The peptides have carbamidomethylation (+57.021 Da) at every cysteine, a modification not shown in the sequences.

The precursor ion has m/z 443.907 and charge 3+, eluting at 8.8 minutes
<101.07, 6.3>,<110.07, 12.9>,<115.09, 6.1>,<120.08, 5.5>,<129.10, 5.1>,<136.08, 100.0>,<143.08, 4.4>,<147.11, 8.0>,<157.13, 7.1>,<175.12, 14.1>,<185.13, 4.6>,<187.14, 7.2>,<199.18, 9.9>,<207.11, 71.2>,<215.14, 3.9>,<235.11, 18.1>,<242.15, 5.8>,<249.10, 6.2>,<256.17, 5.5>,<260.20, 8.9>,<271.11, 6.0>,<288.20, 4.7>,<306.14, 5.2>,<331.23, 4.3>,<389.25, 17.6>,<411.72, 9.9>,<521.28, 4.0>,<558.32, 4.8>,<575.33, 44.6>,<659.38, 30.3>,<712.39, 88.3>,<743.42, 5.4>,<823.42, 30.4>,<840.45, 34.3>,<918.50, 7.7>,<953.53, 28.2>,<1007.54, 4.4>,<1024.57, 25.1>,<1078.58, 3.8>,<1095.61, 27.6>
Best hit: AYAALQHWTIR
How sure: confident, 99%
Mods: none; Intensity explained: 85%; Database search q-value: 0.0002
Fragment matches: {"136.08": "immonium Y", "712.39": "y5", "207.11": "a2", "575.33": "y4", "840.45": "y6", "823.42": "y6-17", "953.53": "y7", "1095.61": "y9", "1024.57": "y8", "235.11": "b2", "389.25": "y3", "175.12": "y1", "110.07": "immonium H", "411.72": "y6-18^2", "187.14": "TI-28 internal", "157.13": "AL-28 internal", "101.07": "immonium Q", "115.09": "AA-28 internal", "242.15": "LQ internal", "256.17": "AAL internal", "306.14": "b3", "288.20": "y2", "185.13": "AL internal", "143.08": "AA internal", "1007.54": "y8-17", "215.14": "TI internal", "1078.58": "y9-17"}

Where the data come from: Recorded for this sample: material: cells. The digesting enzyme was trypsin. For these measurements the instrument was Orbitrap Fusion Lumos.